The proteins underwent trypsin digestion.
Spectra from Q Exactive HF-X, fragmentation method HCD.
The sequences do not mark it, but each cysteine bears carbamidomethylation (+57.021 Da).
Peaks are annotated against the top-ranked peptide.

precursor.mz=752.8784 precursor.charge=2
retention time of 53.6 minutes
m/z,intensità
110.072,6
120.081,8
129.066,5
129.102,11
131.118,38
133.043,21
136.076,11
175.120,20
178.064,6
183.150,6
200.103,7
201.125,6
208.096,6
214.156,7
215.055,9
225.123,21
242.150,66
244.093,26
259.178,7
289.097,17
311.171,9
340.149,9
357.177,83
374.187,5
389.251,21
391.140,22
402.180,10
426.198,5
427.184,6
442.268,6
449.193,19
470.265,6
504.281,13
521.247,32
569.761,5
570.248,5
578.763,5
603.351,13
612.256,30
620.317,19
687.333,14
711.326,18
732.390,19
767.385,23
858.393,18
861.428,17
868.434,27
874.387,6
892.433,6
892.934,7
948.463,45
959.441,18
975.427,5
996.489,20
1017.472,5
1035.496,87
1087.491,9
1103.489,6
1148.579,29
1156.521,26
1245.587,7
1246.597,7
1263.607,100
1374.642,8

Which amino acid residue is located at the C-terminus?
The residue is arginine (R).

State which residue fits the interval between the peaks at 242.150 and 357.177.
A difference of 115.027 is observed; it matches aspartate (D), residue mass 115.027.

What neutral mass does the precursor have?
1503.742 Da, where the mass equals 2 times (m/z − 1.00728).

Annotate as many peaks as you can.
175.12 (y1); 201.13 (internal-LS); 214.16 (a2); 225.12 (b2-NH3); 242.15 (b2); 244.09 (internal-QD); 340.15 (b3-NH3); 357.18 (b3); 389.25 (y3); 442.27 (a4); 470.27 (b4); 504.28 (y4); 687.33 (y12-H2O^2); 861.43 (y7); 948.46 (y8); 1035.50 (y9); 1148.58 (y10); 1245.59 (y11-H2O); 1246.60 (y11-H2O 13C); 1263.61 (y11); 1374.64 (y12-NH3)

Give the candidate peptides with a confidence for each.
IQDLSSDELDTLR (98%)

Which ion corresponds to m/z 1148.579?
m/z 1148.579 is due to y10, that is, the last 10 residues (LSSDELDTLR), charge 1+.

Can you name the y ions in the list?
y1, y3, y4, y7, y8, y9, y10 and y11.

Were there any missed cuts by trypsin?
Zero.